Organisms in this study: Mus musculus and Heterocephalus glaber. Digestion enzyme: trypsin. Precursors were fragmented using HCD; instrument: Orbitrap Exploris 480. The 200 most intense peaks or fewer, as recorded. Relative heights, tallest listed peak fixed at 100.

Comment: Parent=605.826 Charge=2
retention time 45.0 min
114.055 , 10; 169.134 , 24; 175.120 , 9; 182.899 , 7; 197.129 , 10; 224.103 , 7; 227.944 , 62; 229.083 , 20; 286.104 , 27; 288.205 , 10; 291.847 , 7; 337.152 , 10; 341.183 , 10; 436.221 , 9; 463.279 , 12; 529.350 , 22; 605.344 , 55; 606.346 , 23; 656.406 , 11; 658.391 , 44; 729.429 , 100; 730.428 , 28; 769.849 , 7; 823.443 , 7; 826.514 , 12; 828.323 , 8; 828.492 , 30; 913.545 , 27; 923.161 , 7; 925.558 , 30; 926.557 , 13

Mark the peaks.
175.120 [y1] | 288.205 [y2] | 529.350 [y4] | 658.391 [y5] | 729.429 [y6] | 828.492 [y7] | 925.558 [y8] | 463.279 [y8++] | 114.055 [b1] | 229.083 [b2] | 286.104 [b3] | 169.134 [internal PV-CO] | 197.129 [internal PV] | 730.428 [y6 iso1] | 926.557 [y8 iso1]

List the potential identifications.
(ac)-ADGPVAEQLLR (confidence 99%)

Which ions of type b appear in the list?
b1, b2 and b3.

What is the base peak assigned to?
At m/z 729.429 the ion is y6, which denotes the last 6 residues (AEQLLR), charge 1+.

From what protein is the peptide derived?
Phenylalanine--tRNA ligase alpha subunit (Farsa, A0AAX6QFI4, Heterocephalus glaber), residues 2 to 12 (shared; other genes: 1).

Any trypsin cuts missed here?
None were missed.